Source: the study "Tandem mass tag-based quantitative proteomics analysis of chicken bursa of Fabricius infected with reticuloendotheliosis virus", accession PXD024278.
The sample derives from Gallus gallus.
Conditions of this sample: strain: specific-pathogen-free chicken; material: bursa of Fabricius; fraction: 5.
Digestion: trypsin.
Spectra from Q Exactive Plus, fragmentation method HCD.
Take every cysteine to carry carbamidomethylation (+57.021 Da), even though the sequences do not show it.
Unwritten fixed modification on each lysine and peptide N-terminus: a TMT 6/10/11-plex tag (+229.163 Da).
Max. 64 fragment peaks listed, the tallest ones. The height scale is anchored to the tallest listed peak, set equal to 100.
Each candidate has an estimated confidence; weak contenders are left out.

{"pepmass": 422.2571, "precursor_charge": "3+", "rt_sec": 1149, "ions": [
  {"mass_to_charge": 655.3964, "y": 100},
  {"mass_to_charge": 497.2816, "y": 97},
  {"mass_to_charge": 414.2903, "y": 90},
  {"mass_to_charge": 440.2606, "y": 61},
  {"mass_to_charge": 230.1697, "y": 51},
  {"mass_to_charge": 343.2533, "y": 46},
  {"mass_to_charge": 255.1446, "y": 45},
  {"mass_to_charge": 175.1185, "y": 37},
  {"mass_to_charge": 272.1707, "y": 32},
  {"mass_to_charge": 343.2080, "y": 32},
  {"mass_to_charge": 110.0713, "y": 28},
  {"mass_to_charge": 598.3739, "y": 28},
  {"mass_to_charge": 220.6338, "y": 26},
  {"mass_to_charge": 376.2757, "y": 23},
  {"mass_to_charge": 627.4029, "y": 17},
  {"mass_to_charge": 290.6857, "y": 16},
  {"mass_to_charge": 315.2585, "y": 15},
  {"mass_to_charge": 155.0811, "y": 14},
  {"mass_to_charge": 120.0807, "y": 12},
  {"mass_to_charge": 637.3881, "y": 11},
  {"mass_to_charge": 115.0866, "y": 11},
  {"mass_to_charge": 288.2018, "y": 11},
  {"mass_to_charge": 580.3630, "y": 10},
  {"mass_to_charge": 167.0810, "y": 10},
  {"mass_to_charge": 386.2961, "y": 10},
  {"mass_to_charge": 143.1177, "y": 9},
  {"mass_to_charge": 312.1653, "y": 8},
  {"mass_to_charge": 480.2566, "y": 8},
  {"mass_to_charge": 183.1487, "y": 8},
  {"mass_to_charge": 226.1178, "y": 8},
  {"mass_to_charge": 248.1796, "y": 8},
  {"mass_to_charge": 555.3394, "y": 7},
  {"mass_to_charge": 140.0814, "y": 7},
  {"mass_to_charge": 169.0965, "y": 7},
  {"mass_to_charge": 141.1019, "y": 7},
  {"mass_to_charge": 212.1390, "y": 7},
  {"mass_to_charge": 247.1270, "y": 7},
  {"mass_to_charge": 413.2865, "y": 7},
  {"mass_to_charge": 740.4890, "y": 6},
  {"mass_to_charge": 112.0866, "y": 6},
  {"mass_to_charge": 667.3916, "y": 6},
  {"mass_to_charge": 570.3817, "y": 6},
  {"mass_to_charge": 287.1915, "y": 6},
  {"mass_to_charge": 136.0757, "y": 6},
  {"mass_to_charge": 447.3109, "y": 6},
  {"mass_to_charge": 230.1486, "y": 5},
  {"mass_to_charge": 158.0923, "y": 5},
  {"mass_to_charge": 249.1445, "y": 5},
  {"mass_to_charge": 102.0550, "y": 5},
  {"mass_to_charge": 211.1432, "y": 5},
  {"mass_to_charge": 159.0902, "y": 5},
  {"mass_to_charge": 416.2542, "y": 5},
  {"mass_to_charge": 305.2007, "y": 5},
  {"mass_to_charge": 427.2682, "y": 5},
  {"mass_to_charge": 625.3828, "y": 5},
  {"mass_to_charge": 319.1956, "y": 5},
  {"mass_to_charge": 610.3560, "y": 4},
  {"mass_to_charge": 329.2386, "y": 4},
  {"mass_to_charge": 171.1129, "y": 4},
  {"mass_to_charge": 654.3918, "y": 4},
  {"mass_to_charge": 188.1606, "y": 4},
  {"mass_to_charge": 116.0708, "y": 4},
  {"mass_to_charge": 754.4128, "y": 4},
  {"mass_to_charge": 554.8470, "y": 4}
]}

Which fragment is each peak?
112.0866 → imm(R-NH3)
141.1019 → internal AP-CO
143.1177 → internal GI-CO
155.0811 → internal GP
158.0923 → y1-NH3
169.0965 → internal AP
171.1129 → internal GI
175.1185 → y1
220.6338 → y4++
226.1178 → internal GPA
230.1697 → whole tag
249.1445 → y5++
255.1446 → y2-NH3
272.1707 → y2
315.2585 → a1
343.2080 → y3
343.2533 → b1
386.2961 → a2
414.2903 → b2
416.2542 → parent-H2O+++
440.2606 → y4
480.2566 → y5-NH3
497.2816 → y5
570.3817 → a4
580.3630 → b4-H2O
598.3739 → b4
627.4029 → a5
637.3881 → b5-H2O
655.3964 → b5
667.3916 → y7
754.4128 → y8

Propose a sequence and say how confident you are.
#1 LAPSGIGPAPR: 0.99

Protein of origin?
Kelch domain containing 4 (KLHDC4, A0A8V0XWU6), residues 220 to 230 (not unique: other genes encoding it, 1).

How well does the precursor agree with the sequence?
We calculate m/z 422.2573, so the error is -0.6 ppm.

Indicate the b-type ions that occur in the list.
b1, b2, b4 and b5.